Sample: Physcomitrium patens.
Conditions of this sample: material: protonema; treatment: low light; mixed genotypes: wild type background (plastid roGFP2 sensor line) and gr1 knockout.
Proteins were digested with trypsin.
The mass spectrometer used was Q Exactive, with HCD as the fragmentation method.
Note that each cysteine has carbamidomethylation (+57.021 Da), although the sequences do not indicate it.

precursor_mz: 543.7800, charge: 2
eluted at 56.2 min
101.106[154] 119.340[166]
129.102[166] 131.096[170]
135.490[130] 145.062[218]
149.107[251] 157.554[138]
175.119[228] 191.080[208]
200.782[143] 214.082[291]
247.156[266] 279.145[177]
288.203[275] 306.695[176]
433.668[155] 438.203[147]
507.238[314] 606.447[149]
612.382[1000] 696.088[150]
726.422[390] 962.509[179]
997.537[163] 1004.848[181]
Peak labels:
175.119	y1 +R
288.203	y2 +I
612.382	y5 +PNI
306.695	y5^2
726.422	y6 +N
145.062	b2 +GS
214.082	b3-H2O
Putative peptide: GSSENPNIIR
Confidence: firm
Could also be: nothing close
Modified residues: none
Monoisotopic mass: 1085.5465 Da
Error: -1.0 ppm
Share of listed intensity explained: 43%
Cleavages seen: 5 of 9
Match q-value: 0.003
Protein match: Uncharacterized protein (LOC112279995, A0A2K1KUS0)
Residues the ladder does not order: G1-S2, S3-E4, P6-I8